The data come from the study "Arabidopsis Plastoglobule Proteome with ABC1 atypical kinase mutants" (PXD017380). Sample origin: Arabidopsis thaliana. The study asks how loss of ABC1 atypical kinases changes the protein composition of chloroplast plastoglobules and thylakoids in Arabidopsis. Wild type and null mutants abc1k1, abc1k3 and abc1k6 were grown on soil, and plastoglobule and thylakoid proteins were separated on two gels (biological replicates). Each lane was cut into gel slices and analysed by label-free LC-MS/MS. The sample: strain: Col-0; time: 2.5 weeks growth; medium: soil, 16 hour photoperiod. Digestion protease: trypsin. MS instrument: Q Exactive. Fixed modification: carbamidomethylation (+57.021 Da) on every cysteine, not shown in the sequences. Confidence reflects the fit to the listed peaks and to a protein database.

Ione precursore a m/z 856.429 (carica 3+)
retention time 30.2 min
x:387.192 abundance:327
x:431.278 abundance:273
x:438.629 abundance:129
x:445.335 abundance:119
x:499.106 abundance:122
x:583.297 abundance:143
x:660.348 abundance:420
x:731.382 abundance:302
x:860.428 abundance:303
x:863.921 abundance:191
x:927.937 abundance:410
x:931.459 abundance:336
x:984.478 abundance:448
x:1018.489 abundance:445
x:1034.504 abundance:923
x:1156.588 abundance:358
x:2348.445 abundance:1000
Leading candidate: GTVEITIEKADGSTFSAEAGGDQRK
Confidence in the match: very likely
PTMs: none
Molecular formula: C107H175N31O42
Calculated mass: 2566.2511 Da
Share of listed intensity explained: 56%
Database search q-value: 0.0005
Measured neutral mass: 2566.265 Da
Annotation:
x:387.192 abundance:327 assignment:b4
x:431.278 abundance:273 assignment:y3
x:438.629 abundance:129 assignment:none
x:445.335 abundance:119 assignment:none
x:499.106 abundance:122 assignment:none
x:583.297 abundance:143 assignment:b6-H2O
x:660.348 abundance:420 assignment:y6
x:731.382 abundance:302 assignment:y7
x:860.428 abundance:303 assignment:y8
x:863.921 abundance:191 assignment:none
x:927.937 abundance:410 assignment:none
x:931.459 abundance:336 assignment:y9
x:984.478 abundance:448 assignment:none
x:1018.489 abundance:445 assignment:y10
x:1034.504 abundance:923 assignment:y20^2
x:1156.588 abundance:358 assignment:none
x:2348.445 abundance:1000 assignment:none